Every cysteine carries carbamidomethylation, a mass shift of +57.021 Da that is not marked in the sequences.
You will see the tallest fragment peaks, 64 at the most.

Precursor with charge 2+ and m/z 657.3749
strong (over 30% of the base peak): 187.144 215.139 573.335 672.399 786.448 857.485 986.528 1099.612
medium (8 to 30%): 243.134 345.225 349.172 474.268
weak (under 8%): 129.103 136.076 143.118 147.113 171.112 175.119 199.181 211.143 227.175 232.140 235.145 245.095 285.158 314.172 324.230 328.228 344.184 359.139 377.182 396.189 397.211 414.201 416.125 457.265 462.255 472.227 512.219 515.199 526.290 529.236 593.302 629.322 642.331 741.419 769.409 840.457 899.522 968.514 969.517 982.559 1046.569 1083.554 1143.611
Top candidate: TLIEANVVELGR
Chance of being right: 99%
Mods: none
Formula: C57H100N16O19
Precursor error: +0.1 ppm
Bonds covered: 10 of 11
Organism: Trichoplusia ni
Measured neutral mass: 1312.735 Da
Residues whose order the peaks leave open: T1-L2
Fragment ions:
143.118: int. LG-CO
171.112: int. LG
175.119: y1
187.144: a2
199.181: int. LI-CO
215.139: b2
227.175: int. LI
232.140: y2
243.134: int. IE
285.158: int. ANV
314.172: int. IEA
345.225: y3
414.201: int. EANV
457.265: b4
474.268: y4
573.335: y5
672.399: y6
741.419: b7
786.448: y7
840.457: y8-NH3
857.485: y8
968.514: y9-H2O
969.517: b9
986.528: y9
1099.612: y10

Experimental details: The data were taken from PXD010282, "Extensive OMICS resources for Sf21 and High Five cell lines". Species listed for the study: Spodoptera frugiperda and Trichoplusia ni. Recorded for this sample: strain: High Five; material: cells; extract: tryptic peptides, high pH reversed-phase prefractionated; method: MaxQuant Andromeda peak list, HCD FTMS. For digestion, trypsin was used. Fragments with a clear isotope pattern were recalculated as singly charged ions.